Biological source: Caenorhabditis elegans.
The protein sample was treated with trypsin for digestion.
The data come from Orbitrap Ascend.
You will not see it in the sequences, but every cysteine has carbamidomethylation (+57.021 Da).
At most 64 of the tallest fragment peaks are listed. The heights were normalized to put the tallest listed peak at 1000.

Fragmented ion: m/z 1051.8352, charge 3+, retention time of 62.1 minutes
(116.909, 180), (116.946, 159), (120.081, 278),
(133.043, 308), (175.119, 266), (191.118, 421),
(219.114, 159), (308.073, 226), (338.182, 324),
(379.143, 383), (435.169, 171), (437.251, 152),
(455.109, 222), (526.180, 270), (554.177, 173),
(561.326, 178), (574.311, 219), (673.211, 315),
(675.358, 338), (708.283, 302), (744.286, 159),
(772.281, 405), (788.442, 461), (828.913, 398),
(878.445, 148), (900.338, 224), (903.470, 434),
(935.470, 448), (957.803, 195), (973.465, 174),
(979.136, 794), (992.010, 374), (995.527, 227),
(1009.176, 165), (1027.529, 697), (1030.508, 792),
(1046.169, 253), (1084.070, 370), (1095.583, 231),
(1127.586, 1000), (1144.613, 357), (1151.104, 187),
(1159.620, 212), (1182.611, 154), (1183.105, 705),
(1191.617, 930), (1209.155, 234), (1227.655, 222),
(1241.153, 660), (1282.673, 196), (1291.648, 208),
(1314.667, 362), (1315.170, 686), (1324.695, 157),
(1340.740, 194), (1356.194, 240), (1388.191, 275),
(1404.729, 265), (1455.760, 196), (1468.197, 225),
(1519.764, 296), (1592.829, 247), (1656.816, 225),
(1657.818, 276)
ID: AFCMM[Dioxidation]VQSLAINVHDLM[Oxidation]LQDITHVYR
Chance of being right: 0.60
Close rivals: AFCM[Dioxidation]MVQSLAINVHDLM[Oxidation]LQDITHVYR 0.30
Protein match: Condensin complex subunit 1 (dpy-28, Q9U2M1)
Taxon: Caenorhabditis elegans
Measured neutral mass: 3152.484 Da
What each peak is for the leading candidate:
175.119 → y1
338.182 → y2
437.251 → y3
574.311 → y4
675.358 → y5
788.442 → y6
903.470 → y7
1144.613 → y9
1291.648 → y10
1404.729 → y11
1519.764 → y12
1656.816 → y13
828.913 → y13^2
878.445 → y14^2
935.470 → y15^2
992.010 → y16^2
1027.529 → y17^2
1084.070 → y18^2
1127.586 → y19^2
1191.617 → y20^2
1241.153 → y21^2
1388.191 → y23^2
1468.197 → y24^2
979.136 → y24^3
219.114 → b2
379.143 → b3
673.211 → b5
772.281 → b6
900.338 → b7
1227.655 → y10-CH4SO
1340.740 → y11-CH4SO
1455.760 → y12-CH4SO
1592.829 → y13-CH4SO
995.527 → y17-CH4SO^2
1095.583 → y19-CH4SO^2
1159.620 → y20-CH4SO^2
1182.611 → y20-H2O^2
1183.105 → y20-NH3^2
1209.155 → y21-CH4SO^2
1356.194 → y23-CH4SO^2
191.118 → a2
744.286 → a6
1030.508 → precursor-CH4SO^3
1046.169 → precursor-NH3^3
455.109 → internal CMM[Dioxidation]
554.177 → internal CMM[Dioxidation]V
120.081 → imm. F
133.043 → imm. C(cam)
1657.818 → y13 13C